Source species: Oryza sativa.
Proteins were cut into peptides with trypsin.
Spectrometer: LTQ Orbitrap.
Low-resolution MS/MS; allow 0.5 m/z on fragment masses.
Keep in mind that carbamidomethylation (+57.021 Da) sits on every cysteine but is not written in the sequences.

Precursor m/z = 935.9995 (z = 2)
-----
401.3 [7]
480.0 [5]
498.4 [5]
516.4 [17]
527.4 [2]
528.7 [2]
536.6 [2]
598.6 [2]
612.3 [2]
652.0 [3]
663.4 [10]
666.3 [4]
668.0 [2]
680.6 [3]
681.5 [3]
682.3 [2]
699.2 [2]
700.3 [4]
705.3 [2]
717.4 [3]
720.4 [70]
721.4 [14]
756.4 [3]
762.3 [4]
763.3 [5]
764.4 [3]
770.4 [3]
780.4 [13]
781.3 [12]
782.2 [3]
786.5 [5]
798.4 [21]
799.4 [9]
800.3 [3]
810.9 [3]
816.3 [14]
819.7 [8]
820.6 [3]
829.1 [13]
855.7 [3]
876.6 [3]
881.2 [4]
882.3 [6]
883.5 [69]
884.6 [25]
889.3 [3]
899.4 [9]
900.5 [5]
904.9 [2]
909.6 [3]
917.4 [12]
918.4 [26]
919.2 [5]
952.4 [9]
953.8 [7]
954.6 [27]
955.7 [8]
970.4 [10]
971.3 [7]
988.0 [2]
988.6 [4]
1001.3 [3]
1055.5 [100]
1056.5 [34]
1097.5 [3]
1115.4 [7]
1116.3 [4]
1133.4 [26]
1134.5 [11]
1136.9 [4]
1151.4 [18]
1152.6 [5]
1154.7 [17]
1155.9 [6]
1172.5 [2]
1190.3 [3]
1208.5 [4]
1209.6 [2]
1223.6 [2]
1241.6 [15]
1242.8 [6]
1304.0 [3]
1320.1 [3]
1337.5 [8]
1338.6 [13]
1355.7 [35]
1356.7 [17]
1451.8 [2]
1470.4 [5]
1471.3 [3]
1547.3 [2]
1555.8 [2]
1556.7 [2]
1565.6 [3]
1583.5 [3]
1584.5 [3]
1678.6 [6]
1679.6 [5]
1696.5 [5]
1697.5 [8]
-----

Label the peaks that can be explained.
401.3  y3+
663.4  y5+
720.4  y6+
883.5  y7+
954.6  y8+
1055.5  y9+
1154.7  y10+
1241.6  y11+
1355.7  y12+
829.1  y15++
717.4  b7+
816.3  b8+
917.4  b9+
988.6  b10+
1151.4  b11+
1208.5  b12+
1223.6  y11-H2O+
1451.8  y13-NH3+
612.3  b6-H2O+
700.3  b7-NH3+
798.4  b8-H2O+
899.4  b9-H2O+
970.4  b10-H2O+
1133.4  b11-H2O+
516.4  y4+ or b5+
1337.5  b13-H2O+ or y12-H2O+
1338.6  b13-NH3+ or y12-NH3+
721.4  y6+ isotope
884.6  y7+ isotope
955.7  y8+ isotope
971.3  b10-H2O+ isotope
1056.5  y9+ isotope
1152.6  b11+ isotope
1155.9  y10+ isotope
1209.6  b12+ isotope
1242.8  y11+ isotope
1356.7  y12+ isotope

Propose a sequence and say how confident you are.
1. TLTSLNSVTAYGFDLIR (0.99)